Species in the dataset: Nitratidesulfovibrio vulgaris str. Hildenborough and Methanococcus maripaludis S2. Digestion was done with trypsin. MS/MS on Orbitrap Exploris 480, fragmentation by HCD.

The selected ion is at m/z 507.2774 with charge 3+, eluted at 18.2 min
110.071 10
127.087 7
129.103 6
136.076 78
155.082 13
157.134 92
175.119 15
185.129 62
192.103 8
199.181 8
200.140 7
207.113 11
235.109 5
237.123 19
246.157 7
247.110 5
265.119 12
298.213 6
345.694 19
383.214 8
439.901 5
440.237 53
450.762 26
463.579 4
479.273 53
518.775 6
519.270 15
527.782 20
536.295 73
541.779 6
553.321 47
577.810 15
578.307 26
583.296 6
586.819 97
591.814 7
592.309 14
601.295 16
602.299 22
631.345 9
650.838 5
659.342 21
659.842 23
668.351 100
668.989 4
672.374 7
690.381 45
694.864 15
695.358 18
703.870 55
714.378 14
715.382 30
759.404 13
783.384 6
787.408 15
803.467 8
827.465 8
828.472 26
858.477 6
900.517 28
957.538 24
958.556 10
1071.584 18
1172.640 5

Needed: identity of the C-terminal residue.
Residue: arginine (R).

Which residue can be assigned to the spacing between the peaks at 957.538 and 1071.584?
A gap of 114.046 fits asparagine (N), residue mass 114.043.

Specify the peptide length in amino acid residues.
Residues: 14.

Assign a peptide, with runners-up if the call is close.
1. LAYTNGPLHLGHAR (99%)

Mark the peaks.
175.119 = y1 +R, 246.157 = y2 +A, 383.214 = y3 +H, 440.237 = y4 +G, 553.321 = y5 +L, 690.381 = y6 +H, 345.694 = y6 2+, 803.467 = y7 +L, 900.517 = y8 +P, 450.762 = y8 2+, 957.538 = y9 +G, 479.273 = y9 2+, 1071.584 = y10 +N, 536.295 = y10 2+, 1172.640 = y11 +T, 586.819 = y11 2+, 668.351 = y12 2+ +Y, 703.870 = y13 2+ +A, 185.129 = b2 +LA, 527.782 = y10-NH3 2+, 577.810 = y11-H2O 2+, 578.307 = y11-NH3 2+, 659.342 = y12-H2O 2+, 659.842 = y12-NH3 2+, 694.864 = y13-H2O 2+, 695.358 = y13-NH3 2+, 602.299 = b6-H2O, 157.134 = a2, 127.087 = internal-GP-CO, 155.082 = internal-GP, 207.113 = internal-AY-CO, 235.109 = internal-AY, 237.123 = internal-YT-CO, 247.110 = internal-YT-H2O, 265.119 = internal-YT, 110.071 = imm. H, 136.076 = imm. Y

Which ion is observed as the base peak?
You are looking at y12 2+ at m/z 668.351, which corresponds to the last 12 residues (YTNGPLHLGHAR), charge 2+.

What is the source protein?
Methionine--tRNA ligase (metG, Q6M0E5, Methanococcus maripaludis), residues 9 to 22.